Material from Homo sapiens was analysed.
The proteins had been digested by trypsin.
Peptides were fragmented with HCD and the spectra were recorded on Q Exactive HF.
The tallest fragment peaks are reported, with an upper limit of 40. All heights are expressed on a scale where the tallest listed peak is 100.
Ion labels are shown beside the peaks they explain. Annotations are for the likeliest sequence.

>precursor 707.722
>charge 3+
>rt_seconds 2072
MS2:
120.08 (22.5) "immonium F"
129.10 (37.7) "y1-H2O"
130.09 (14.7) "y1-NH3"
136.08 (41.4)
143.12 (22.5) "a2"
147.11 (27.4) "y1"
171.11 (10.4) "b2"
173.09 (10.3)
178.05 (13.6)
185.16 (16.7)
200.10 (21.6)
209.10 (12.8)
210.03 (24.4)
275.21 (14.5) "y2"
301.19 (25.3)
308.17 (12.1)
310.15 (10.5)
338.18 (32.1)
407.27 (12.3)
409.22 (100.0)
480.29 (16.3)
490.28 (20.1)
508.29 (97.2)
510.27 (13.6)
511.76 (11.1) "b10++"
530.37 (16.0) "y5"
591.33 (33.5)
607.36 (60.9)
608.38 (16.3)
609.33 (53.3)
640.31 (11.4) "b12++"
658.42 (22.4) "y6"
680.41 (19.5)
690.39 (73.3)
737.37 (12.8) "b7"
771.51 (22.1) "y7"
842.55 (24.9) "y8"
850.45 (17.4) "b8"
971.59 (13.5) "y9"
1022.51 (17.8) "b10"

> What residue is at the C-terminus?
The residue is lysine (K).

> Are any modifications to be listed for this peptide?
No, nothing to report.

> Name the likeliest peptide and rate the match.
AVGPHQFLGDQEAIQAAIKK (99%)

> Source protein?
Bisphosphoglycerate mutase (BPGM, P07738), residues 228 to 247.